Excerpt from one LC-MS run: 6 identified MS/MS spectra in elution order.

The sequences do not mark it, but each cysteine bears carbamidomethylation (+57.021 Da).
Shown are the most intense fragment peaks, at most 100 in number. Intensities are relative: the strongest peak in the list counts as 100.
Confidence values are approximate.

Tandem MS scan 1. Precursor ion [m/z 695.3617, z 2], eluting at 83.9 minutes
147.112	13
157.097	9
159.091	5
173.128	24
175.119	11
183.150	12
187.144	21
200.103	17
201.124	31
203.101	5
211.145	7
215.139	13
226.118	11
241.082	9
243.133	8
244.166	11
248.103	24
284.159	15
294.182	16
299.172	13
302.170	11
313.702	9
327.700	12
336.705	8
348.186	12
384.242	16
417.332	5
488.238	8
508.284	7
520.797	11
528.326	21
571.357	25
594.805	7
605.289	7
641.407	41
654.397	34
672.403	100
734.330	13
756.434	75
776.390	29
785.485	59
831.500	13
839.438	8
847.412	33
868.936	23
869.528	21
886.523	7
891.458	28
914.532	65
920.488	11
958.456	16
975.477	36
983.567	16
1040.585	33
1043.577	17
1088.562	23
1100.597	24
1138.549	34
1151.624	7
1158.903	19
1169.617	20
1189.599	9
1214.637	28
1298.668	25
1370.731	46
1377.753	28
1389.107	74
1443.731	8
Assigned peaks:
y(1) 147.11
y(3) 348.19
y(5) 605.29
y(6) 734.33
y(7) 847.41
y(8) 975.48
y(8)++ 488.24
y(9) 1088.56
y(10) 1189.60
b(2) 201.12
b(3) 302.17
y(8)-NH3 958.46
b(3)-H2O 284.16
a(2) 173.13
Suggested sequence: SLTLQLEQESNK
Conf.: firm
Modified residues: none; Theoretical neutral mass: 1388.7147 Da; Precursor mass error: -4.2 ppm; Matched intensity: 17%; Species: Rattus norvegicus

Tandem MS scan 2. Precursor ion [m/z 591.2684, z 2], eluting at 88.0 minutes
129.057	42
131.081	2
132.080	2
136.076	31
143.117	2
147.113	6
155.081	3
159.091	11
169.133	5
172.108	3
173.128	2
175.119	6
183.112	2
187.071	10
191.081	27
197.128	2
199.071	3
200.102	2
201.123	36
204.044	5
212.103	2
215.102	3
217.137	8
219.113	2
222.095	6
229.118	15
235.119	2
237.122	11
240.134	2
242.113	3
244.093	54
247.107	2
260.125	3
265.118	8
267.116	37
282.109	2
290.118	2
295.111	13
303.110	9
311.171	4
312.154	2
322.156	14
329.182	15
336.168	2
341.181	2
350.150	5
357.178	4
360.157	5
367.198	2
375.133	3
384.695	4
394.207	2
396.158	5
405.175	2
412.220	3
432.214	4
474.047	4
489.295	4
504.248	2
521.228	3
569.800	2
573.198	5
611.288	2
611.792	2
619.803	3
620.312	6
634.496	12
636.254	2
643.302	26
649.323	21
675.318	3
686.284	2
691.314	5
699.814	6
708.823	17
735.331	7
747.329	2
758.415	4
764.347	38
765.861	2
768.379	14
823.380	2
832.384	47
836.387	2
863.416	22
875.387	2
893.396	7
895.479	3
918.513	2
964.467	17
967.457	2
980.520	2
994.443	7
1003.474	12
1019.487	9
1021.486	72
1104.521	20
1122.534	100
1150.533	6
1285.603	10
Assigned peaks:
y(1) 147.11
y(5) 620.31
y(6) 735.33
y(7) 832.38
b(2) 350.15
a(2) 322.16
Y immonium 136.08
W immonium 159.09
Suggested sequence: YWPDECALK
Conf.: good
Modified residues: only the fixed ones; Theoretical neutral mass: 1180.5223 Da; Precursor mass error: -0.0 ppm; Matched intensity: 13%
Probable co-eluting peptide: GADIMYTGTVDCWRK, charge 3, m/z 591.61; its peaks: b(3) 244.09, b(4) 357.18, y(3) 489.30, y(4) 649.32, y(5) 764.35, y(6) 863.42, y(7) 964.47, y(8) 1021.49, y(9) 1122.53, y(10) 1285.60

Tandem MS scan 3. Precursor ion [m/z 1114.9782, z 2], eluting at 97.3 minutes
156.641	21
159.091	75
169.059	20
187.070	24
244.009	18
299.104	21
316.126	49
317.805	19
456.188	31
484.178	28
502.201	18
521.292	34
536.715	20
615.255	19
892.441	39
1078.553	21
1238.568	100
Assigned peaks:
y(5) 521.29
y(8) 892.44
y(10) 1078.55
y(11) 1238.57
b(2) 187.07
b(4) 502.20
b(2)-H2O 169.06
b(4)-H2O 484.18
W immonium 159.09
Suggested sequence: EGEWECTVCSVQNESSSLK
Conf.: good
Modified residues: only the fixed ones; Theoretical neutral mass: 2227.9362 Da; Precursor mass error: +2.5 ppm; Matched intensity: 65%; Species: Rattus norvegicus

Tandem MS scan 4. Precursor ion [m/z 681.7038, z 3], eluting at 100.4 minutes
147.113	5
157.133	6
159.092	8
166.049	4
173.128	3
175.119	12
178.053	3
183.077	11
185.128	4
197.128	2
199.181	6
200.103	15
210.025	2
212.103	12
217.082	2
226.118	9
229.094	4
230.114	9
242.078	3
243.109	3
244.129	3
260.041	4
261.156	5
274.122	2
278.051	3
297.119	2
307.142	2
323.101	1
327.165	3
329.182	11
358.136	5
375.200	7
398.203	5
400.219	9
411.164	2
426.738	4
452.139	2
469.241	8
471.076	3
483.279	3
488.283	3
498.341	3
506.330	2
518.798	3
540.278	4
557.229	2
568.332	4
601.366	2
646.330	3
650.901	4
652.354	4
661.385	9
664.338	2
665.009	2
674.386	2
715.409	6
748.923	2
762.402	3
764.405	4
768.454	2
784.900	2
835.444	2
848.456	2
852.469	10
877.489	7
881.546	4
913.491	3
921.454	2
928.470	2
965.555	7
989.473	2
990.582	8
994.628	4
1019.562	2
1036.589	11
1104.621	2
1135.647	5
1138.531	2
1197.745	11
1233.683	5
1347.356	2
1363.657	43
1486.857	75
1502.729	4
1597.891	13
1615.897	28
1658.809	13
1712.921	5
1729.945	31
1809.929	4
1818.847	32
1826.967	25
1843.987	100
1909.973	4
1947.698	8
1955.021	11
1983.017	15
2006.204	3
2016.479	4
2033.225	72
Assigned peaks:
y(1) 175.12
y(4) 498.34
y(8)++ 506.33
y(10) 1197.75
y(13) 1486.86
y(14) 1615.90
y(15) 1729.95
y(16) 1843.99
b(2) 200.10
b(5) 557.23
y(6)-NH3 768.45
y(7)-NH3 881.55
y(8)-NH3 994.63
y(14)-H2O 1597.89
y(15)-NH3 1712.92
y(16)-NH3 1826.97
y(16)-H2O++ 913.49
y(17)-NH3 1955.02
b(2)-NH3 183.08
b(3)-NH3 297.12
b(4)-NH3 411.16
internal-NN 229.09
internal-QN 243.11
internal-NNE 358.14
Suggested sequence: AQNNEMGTSVLIMRPILR
Conf.: good
Modified residues: none; Theoretical neutral mass: 2042.0765 Da; Precursor mass error: +6.4 ppm; Matched intensity: 44%; Species: Rattus norvegicus

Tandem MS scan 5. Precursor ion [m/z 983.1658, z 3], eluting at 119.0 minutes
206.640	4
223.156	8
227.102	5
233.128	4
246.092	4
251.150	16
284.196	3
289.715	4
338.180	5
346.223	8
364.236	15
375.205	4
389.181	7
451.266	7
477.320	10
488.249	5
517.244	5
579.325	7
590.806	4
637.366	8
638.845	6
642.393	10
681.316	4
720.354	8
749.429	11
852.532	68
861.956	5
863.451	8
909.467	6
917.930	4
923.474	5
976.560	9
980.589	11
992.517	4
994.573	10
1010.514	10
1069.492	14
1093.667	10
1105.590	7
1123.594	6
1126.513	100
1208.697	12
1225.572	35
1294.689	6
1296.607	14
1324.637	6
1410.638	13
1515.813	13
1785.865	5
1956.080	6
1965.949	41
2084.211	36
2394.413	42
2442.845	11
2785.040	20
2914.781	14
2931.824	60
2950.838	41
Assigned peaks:
y(2) 338.18
y(3) 451.27
y(4) 579.33
y(6) 749.43
y(7) 909.47
y(8) 1069.49
y(9) 1126.51
y(10) 1225.57
y(11) 1296.61
y(12) 1410.64
b(3) 284.20
b(16)++ 861.96
b(12)-NH3++ 638.85
internal-PYQ 389.18
internal-PYQV 488.25
Suggested sequence: LGIPYQVIHNASIMNAVGCCGLQLYR
Conf.: good
Modified residues: only the fixed ones; Theoretical neutral mass: 2946.4667 Da; Precursor mass error: +3.0 ppm; Matched intensity: 29%; Species: Rattus norvegicus

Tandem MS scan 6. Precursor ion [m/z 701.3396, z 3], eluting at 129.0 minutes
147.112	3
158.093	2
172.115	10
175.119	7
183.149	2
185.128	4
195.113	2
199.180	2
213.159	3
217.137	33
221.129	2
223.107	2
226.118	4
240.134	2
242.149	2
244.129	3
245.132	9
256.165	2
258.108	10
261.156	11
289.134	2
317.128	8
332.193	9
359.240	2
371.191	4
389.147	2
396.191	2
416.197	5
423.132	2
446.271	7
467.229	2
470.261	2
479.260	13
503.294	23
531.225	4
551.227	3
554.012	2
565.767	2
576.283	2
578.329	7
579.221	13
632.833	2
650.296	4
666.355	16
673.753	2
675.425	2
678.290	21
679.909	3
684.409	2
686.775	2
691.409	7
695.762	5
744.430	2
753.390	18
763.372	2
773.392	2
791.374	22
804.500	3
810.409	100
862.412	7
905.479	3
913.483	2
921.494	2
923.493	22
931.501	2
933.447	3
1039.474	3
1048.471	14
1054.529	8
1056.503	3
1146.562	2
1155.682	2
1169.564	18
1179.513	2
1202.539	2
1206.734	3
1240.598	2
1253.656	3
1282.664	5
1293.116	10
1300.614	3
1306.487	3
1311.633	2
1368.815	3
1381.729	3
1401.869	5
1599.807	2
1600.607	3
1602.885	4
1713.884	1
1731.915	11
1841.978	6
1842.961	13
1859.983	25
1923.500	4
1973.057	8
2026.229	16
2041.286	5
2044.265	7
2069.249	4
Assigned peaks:
y(1) 175.12
y(3) 359.24
y(4) 446.27
y(5) 503.29
y(6) 666.36
y(7) 753.39
y(8) 810.41
y(9) 923.49
y(10) 1054.53
y(11) 1169.56
y(12) 1240.60
y(13) 1311.63
b(3) 423.13
b(5) 579.22
b(6) 678.29
b(7) 791.37
b(8) 862.41
b(9) 933.45
b(10) 1048.47
b(11) 1179.51
y(1)-NH3 158.09
y(9)-H2O 905.48
y(11)-H2O++ 576.28
a(5) 551.23
a(6) 650.30
internal-IA 185.13
internal-VI 213.16
internal-GVV 256.17
internal-AAD 258.11
internal-CGV 317.13
internal-IAAD 371.19
internal-AADM 389.15
internal-CGVV 416.20
Suggested sequence: FDCGVVIAADMLGSYGSLAR
Conf.: firm
Modified residues: only the fixed ones; Theoretical neutral mass: 2100.9972 Da; Precursor mass error: -0.1 ppm; Matched intensity: 52%; Species: Rattus norvegicus
Probable co-eluting peptide: MLQEDELRDAVLLVFANK, charge 3, m/z 702.04; its peaks: y(1) 147.11, b(2) 245.13, y(2) 261.16, y(3) 332.19, y(4) 479.26, y(5) 578.33, y(6) 691.41, y(7) 804.50, b(11) 1300.61, y(14) 1602.89, y(15) 1731.92, y(16) 1859.98, y(17) 1973.06

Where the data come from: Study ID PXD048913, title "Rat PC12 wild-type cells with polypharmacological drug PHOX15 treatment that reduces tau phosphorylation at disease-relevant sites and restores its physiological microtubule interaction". Biological source: Rattus norvegicus. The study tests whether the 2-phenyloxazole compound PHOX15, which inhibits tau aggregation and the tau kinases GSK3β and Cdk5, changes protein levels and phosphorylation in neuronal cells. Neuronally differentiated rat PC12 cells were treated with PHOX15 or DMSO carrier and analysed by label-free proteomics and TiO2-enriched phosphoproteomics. The peptides result from digestion with trypsin. MS/MS acquired on Q Exactive.